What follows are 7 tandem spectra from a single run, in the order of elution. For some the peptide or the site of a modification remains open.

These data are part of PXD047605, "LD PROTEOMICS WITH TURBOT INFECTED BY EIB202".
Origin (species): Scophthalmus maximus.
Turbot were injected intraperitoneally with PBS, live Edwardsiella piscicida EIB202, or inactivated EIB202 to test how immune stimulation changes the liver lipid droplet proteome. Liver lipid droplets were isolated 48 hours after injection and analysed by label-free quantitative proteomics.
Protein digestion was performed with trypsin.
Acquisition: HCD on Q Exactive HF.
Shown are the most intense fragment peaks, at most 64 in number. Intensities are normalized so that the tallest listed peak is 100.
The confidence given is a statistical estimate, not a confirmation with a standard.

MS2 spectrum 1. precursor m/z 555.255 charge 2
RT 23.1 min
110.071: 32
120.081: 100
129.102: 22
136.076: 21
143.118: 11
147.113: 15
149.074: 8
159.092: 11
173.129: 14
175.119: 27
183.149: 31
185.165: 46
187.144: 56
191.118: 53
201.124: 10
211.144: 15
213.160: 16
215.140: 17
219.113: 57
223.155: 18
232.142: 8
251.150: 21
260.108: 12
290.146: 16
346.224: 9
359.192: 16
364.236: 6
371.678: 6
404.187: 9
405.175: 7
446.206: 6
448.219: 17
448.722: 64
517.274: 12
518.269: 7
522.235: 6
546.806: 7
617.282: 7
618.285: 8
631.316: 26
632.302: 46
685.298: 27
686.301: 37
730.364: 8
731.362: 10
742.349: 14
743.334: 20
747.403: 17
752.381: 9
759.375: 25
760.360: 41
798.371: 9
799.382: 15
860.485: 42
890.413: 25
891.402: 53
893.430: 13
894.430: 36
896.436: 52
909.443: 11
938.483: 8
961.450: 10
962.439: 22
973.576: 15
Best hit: FAMQN(+0.98)LNDR, probability 95%
Peak labels: 120.081 [Imm-F] | 175.119 [y1] | 191.118 [a2] | 219.113 [b2] | 290.146 [y2] | 371.678 [y6-H2O++] | 404.187 [y3] | 446.206 [y7++] | 517.274 [y4] | 632.302 [y5] | 742.349 [y6-H2O] | 743.334 [y6-NH3] | 760.360 [y6] | 891.402 [y7] | 962.439 [y8]

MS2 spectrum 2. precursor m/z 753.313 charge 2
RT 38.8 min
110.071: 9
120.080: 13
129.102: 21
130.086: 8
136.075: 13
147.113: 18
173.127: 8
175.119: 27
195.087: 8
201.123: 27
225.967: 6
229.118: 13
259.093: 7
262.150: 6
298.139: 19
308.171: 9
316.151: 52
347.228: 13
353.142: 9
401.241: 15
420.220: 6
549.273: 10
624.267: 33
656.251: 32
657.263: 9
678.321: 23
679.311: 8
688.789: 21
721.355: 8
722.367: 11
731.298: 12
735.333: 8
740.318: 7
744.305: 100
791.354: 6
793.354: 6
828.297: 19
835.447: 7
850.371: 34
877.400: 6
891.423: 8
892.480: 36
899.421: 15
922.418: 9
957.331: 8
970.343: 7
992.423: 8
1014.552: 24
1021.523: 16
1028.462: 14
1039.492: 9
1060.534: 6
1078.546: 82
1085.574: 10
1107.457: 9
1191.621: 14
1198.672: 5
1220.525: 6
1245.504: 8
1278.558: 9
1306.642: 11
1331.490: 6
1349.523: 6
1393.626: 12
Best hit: EEFLDGDEWTSR, carrying a sodium ion in place of a proton (+21.982 Da) at an undetermined site, probability 90%
Peak labels: 120.080 [Imm-F] | 175.119 [y1] | 259.093 [b2] | 262.150 [y2] | 549.273 [y4] | 624.267 [y10++] | 656.251 [b5] | 678.321 [y5] | 688.789 [y11++] | 744.305 [prec-H2O++] | 793.354 [y6] | 828.297 [b7] | 850.371 [y7] | 957.331 [b8] | 970.343 [y8-NH3] | 1331.490 [b11]

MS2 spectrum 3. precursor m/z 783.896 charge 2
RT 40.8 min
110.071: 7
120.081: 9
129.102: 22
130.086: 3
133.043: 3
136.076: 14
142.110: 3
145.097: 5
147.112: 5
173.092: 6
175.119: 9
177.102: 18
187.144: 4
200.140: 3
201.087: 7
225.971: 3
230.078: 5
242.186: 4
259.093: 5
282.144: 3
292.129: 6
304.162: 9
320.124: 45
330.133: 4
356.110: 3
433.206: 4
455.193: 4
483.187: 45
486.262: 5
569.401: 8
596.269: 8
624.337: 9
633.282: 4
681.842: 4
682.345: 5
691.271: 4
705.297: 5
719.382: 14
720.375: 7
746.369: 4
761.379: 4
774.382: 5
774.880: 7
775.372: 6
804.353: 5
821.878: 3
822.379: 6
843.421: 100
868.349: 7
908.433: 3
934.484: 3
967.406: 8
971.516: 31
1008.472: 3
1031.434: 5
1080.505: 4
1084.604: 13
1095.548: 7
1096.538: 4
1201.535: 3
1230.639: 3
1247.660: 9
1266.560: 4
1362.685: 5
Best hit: (+57.02)-FDYLKPIAEEER, probability 90%
Peak labels: 120.081 [Imm-F] | 136.076 [Imm-Y] | 173.092 [internal-AE-CO] | 175.119 [y1] | 177.102 [a1] | 201.087 [internal-AE] | 242.186 [internal-LK] | 259.093 [internal-EE] | 292.129 [a2] | 304.162 [y2] | 320.124 [b2] | 433.206 [y3] | 455.193 [a3] | 483.187 [b3] | 486.262 [y8++] | 596.269 [b4] | 624.337 [y10++] | 633.282 [y5] | 681.842 [y11++] | 682.345 [y11++ iso1] | 746.369 [y6] | 774.880 [prec-H2O++] | 775.372 [prec-NH3++] | 843.421 [y7] | 971.516 [y8] | 1084.604 [y9] | 1230.639 [y10-NH3] | 1247.660 [y10] | 1362.685 [y11]

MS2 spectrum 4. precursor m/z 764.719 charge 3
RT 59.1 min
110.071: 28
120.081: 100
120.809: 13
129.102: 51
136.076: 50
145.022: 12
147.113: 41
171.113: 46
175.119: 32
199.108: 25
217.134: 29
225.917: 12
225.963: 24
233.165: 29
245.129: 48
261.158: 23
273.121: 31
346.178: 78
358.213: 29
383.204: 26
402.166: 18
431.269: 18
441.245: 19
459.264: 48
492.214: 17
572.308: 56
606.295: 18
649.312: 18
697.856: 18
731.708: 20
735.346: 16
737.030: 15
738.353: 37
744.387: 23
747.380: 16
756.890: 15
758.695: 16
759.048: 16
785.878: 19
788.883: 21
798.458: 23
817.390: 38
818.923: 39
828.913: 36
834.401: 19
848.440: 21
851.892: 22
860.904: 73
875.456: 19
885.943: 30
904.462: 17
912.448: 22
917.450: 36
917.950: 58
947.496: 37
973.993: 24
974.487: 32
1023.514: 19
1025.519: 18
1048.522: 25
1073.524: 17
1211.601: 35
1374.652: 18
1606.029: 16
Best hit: TPFLLSGTTYADLM(+15.99)PH(+57.02)DLAR, probability 60%; TPFLLSGTTYADLM(+15.99)PHD(+57.02)LAR, probability 10%
The peaks do not settle the modification site.
Peak labels for the first candidate: 110.071 [Imm-H] | 120.081 [Imm-F] | 136.076 [Imm-Y] | 171.113 [a2] | 175.119 [y1] | 199.108 [b2] | 217.134 [internal-PF-CO] | 245.129 [internal-PF] | 346.178 [b3] | 358.213 [internal-PFL] | 383.204 [y6++] | 431.269 [a4] | 441.245 [b4-H2O] | 459.264 [b4] | 606.295 [y10++] | 738.353 [y12++] | 747.380 [y6-H2O] | 759.048 [prec-NH3+++] | 788.883 [y13++] | 817.390 [y14++] | 848.440 [y7-CH4SO] | 851.892 [y15-H2O++] | 860.904 [y15++] | 912.448 [y7] | 917.450 [y16++] | 917.950 [y16++ iso1] | 973.993 [y17++] | 974.487 [y17++ iso1] | 1025.519 [y8] | 1211.601 [y10] | 1374.652 [y11]

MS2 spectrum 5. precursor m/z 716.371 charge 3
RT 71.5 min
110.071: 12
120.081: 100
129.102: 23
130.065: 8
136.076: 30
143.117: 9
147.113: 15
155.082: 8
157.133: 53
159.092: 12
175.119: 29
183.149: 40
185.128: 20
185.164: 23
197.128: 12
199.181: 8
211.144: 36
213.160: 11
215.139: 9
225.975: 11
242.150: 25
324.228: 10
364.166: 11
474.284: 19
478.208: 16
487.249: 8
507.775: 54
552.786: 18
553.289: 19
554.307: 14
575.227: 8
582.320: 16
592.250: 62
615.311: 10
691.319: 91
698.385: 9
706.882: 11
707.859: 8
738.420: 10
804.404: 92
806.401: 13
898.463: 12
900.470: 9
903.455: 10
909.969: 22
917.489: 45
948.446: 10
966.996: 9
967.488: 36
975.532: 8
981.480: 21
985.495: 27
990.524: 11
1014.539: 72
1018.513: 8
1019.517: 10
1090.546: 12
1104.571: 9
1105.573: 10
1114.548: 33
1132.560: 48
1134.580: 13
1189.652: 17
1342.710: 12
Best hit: ALGVFHLC(+57.02)SFPLLVNNC(+57.02)GK via the M+1 peak, probability 99%
Peak labels: 110.071 [Imm-H] | 120.081 [Imm-F] | 129.102 [y1-H2O] | 147.113 [y1] | 157.133 [a2] | 183.149 [internal-PL-CO] | 185.128 [b2] | 185.164 [internal-LV-CO] | 211.144 [internal-PL] | 213.160 [internal-LV] | 242.150 [b3] | 324.228 [internal-PLL] | 364.166 [y3] | 478.208 [y4] | 507.775 [y9++] | 575.227 [y5-NH3] | 592.250 [y5] | 615.311 [b11++] | 691.319 [y6] | 804.404 [y7] | 898.463 [b8] | 900.470 [y8-NH3] | 903.455 [y15++] | 917.489 [y8] | 967.488 [b9-H2O] | 985.495 [b9] | 1014.539 [y9] | 1104.571 [a10] | 1105.573 [a10 iso1] | 1114.548 [b10-H2O] | 1132.560 [b10] | 1342.710 [b12]

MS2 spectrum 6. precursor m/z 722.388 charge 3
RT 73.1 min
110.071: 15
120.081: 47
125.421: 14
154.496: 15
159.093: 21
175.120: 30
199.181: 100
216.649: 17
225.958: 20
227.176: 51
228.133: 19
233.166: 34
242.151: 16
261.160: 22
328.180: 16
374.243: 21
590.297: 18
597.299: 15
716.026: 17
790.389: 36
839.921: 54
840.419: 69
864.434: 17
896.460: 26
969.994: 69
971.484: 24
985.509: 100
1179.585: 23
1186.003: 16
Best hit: LIFIVDVWH(+57.02)PELTQNQR, probability 40%
Peak labels: 110.071 [Imm-H] | 120.081 [Imm-F] | 159.093 [Imm-W] | 175.120 [y1] | 199.181 [a2] | 227.176 [b2] | 233.166 [internal-IF-CO] | 261.160 [internal-IF] | 374.243 [b3] | 590.297 [y9++] | 790.389 [y12++] | 839.921 [y13++] | 840.419 [y13++ iso1] | 896.460 [y14++] | 969.994 [y15++] | 985.509 [y8] | 1179.585 [y9]

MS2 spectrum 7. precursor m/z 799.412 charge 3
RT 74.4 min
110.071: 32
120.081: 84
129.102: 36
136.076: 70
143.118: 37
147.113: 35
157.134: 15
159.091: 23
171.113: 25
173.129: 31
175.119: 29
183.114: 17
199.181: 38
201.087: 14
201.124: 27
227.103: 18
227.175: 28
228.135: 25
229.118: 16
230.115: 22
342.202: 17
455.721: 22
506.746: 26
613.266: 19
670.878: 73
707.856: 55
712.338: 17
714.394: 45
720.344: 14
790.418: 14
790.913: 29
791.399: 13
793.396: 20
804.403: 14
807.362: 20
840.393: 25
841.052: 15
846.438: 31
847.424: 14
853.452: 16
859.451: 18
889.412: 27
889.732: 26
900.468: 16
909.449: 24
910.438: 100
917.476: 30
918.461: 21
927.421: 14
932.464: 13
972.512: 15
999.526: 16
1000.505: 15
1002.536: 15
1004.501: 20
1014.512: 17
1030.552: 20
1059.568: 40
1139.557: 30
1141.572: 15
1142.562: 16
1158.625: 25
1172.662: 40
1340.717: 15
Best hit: LLDFGGLSNLQVTQPTVGM(+15.99)N(+0.98)FK, probability 85%
Peak labels: 120.081 [Imm-F] | 129.102 [y1-H2O] | 147.113 [y1] | 199.181 [a2] | 227.175 [b2] | 228.135 [internal-GGL] | 342.202 [b3] | 455.721 [y8++] | 613.266 [y5] | 712.338 [y6] | 793.396 [prec-H2O+++] | 846.438 [y8-CH4SO] | 910.438 [y8] | 917.476 [b9] | 1030.552 [b10] | 1139.557 [y10] | 1158.625 [b11] | 1340.717 [b13-H2O]